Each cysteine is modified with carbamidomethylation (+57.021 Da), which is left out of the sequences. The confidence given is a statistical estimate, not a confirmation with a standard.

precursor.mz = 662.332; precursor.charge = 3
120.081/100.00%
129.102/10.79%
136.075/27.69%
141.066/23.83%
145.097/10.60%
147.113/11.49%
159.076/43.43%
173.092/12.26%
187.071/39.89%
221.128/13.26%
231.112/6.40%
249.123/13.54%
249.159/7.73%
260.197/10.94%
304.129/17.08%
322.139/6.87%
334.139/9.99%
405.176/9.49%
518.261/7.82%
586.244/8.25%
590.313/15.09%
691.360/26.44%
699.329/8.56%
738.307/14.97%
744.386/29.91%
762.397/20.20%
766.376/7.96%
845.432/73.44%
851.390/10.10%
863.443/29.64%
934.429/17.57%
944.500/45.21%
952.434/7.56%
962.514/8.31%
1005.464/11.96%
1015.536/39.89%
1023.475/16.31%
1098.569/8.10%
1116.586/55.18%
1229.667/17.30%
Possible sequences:
1. GEFTGTYITAVT[Dehydrated]ATSNEIK, probability 45%
2. GEFTGTYIT[Dehydrated]AVTATSNEIK, probability 40%
The doubt is over which residue is modified.
Protein match: Avidin (AVD, P02701)
Protein's organism: Gallus gallus
Peak assignments (first sequence): 120.081 [F immonium]; 129.102 [y1-H2O]; 136.075 [Y immonium]; 145.097 [internal-TA-CO]; 147.113 [y1]; 159.076 [a2]; 173.092 [internal-TA]; 187.071 [b2]; 221.128 [internal-FT-CO]; 231.112 [internal-FT-H2O]; 249.123 [internal-FT]; 260.197 [y2]; 304.129 [internal-GTY-H2O]; 322.139 [internal-GTY]; 334.139 [b3]; 590.313 [y5]; 691.360 [y6]; 738.307 [b7-H2O]; 744.386 [y7-H2O]; 762.397 [y7]; 845.432 [y8]; 851.390 [b8-H2O]; 944.500 [y9]; 952.434 [b9-H2O]; 1015.536 [y10]; 1023.475 [b10-H2O]; 1098.569 [y11-H2O]; 1116.586 [y11]; 1229.667 [y12]

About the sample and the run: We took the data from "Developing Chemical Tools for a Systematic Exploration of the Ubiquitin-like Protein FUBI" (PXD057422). Source organism: Homo sapiens. The sample: strain: HEK293T; material: cell lysate pulldown; extract: neutravidin affinity pulldown. The peptides come from proteins digested with trypsin. Instrument: Orbitrap Exploris 480. Multiply charged fragments may be listed at their singly charged m/z, since the data were charge-deconvoluted.